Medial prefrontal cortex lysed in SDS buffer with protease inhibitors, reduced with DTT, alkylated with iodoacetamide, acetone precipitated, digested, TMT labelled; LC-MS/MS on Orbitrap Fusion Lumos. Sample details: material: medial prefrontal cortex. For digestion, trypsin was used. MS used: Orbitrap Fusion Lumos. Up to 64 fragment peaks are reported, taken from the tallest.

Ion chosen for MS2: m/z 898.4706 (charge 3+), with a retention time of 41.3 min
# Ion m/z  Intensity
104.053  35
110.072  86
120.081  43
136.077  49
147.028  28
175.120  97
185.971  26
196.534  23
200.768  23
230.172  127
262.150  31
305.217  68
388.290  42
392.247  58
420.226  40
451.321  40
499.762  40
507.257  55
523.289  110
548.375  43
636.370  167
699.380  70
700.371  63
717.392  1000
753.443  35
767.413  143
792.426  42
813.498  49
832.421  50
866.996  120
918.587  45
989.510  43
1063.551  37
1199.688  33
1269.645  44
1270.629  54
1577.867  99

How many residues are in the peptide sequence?
The peptide is 19 residues long.

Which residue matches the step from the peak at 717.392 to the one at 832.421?
The step is 115.029; aspartate (D) has residue mass 115.027 and matches it.

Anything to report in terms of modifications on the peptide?
Yes, modified as follows: a TMTpro tag on the N-terminus and a TMTpro tag on K11.

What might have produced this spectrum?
{"[TMTpro]-SMIMFGSQENK[TMTpro]DPLSASSR": 0.99}

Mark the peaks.
m/z 104.05: immonium M
m/z 120.08: immonium F
m/z 175.12: y1
m/z 262.15: y2
m/z 305.22: whole tag
m/z 392.25: b1
m/z 420.23: y4
m/z 507.26: y5
m/z 523.29: b2
m/z 636.37: b3
m/z 699.38: y7-H2O
m/z 700.37: y7-NH3
m/z 717.39: y7
m/z 767.41: b4
m/z 832.42: y8

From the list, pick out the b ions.
b1, b2, b3 and b4.

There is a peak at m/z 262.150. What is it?
The identity of the m/z 262.150 peak is y2: the last 2 residues (SR), charge 1+.

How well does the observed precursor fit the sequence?
m/z calculated: 898.4676. Resulting error: +3.3 ppm.

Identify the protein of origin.
E3 ubiquitin-protein ligase UBR5 (Ubr5, Q80TP3), residues 1335 to 1353.